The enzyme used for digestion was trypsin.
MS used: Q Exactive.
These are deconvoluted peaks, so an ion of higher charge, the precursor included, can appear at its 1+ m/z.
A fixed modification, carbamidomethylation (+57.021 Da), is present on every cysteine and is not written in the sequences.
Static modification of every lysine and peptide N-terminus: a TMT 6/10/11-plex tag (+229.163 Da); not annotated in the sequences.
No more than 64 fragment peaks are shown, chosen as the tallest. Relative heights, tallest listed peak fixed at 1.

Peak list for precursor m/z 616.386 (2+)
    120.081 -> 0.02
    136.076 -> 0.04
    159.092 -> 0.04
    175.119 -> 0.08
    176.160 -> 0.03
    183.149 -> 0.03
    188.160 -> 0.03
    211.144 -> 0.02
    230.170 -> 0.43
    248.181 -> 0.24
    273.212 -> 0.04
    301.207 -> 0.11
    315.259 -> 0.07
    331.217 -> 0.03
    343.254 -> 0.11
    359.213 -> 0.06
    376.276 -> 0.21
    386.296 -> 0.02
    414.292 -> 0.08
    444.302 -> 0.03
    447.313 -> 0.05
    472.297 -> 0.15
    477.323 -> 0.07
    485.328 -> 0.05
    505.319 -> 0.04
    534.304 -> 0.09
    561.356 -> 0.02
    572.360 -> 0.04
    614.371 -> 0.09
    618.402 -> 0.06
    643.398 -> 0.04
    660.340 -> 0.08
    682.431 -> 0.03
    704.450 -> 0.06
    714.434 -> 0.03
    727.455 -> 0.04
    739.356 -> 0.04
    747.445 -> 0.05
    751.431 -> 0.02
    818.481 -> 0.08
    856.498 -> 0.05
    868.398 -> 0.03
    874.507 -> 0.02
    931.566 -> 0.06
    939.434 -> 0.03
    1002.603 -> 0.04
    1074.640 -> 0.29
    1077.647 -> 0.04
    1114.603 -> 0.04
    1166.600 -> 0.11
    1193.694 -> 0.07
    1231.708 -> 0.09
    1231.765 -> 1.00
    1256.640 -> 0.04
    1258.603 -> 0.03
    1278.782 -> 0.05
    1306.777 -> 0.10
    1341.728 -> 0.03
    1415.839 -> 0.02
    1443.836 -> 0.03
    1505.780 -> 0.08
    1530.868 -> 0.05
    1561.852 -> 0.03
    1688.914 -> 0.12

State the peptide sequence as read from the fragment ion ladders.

Precursor m/z = 616.386, charge = 2+, neutral mass = 1230.757 Da.

y ladder as read from the C-terminus, with water plus a proton (19.018) as the base:
y1 376.276: +357.258 = K(+229.16)
y2 505.319: +129.043 = E
y3 618.402: +113.083 = L/I
y4 747.445: +129.043 = E
y5 818.481: +71.036 = A
y6 931.566: +113.085 = L/I
Last y ion to MH+: 300.20 = A with the terminal +229.16

b series, read from the N-terminus, beginning at a proton (1.007):
b1 301.207: +300.200 = A with the terminal +229.16
b2 414.292: +113.085 = L/I
b3 485.328: +71.036 = A
b4 614.371: +129.043 = E
b5 727.455: +113.084 = L/I
b6 856.498: +129.043 = E
The last b ion falls 357.26 short of MH+ minus water, which corresponds to K(+229.16)

This spectrum was matched to ALAELEK, which has a computed mass of 1230.759 Da. The steps do not tell L from I, so the letters chosen there are not shown by the ladders.

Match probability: 99%
Ion assignments: tag ion at 230.170, a(1) at 273.212, b(1) at 301.207, y(1) at 376.276, a(2) at 386.296, b(2) at 414.292, b(3) at 485.328, y(2) at 505.319, b(4) at 614.371, y(3) at 618.402, b(5) at 727.455, y(4) at 747.445, y(5) at 818.481, b(6) at 856.498, y(6) at 931.566, precursor at 1231.765